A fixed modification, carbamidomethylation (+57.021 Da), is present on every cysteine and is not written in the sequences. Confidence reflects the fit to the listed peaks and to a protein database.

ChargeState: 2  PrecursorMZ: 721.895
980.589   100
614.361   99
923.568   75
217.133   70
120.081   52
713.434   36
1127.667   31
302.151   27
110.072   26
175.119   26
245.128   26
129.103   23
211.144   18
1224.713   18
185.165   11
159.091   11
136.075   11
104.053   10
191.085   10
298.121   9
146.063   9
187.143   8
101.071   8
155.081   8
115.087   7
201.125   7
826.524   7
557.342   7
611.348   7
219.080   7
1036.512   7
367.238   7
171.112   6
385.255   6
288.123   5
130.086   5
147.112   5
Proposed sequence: MSPFGPLVGTAPLR
P(correct): 99%
Modifications: none
Explained intensity: 80%
Cleavages seen: 10 of 13
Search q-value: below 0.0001
Neutral mass: 1441.775 Da
Residues the ladder does not order: M1-S2, T10-A11, P12-L13
Peaks accounted for: [(175.12, "y1"), (385.26, "y3"), (557.34, "y5"), (614.36, "y6"), (713.43, "y7"), (826.52, "y8"), (923.57, "y9"), (980.59, "y10"), (1127.67, "y11"), (1224.71, "y12"), (219.08, "b2"), (298.12, "b3-H2O"), (191.09, "a2"), (155.08, "int. GP"), (211.14, "int. PL"), (217.13, "int. PF-CO"), (245.13, "int. PF"), (302.15, "int. PFG"), (367.24, "int. GPLV"), (104.05, "M immonium"), (120.08, "F immonium")]

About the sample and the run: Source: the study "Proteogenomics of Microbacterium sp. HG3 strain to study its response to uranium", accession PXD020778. The sample under study is from Microbacterium sp. Experimental condition: strain: HG3. Cleavage enzyme: trypsin. Acquired on Q Exactive HF.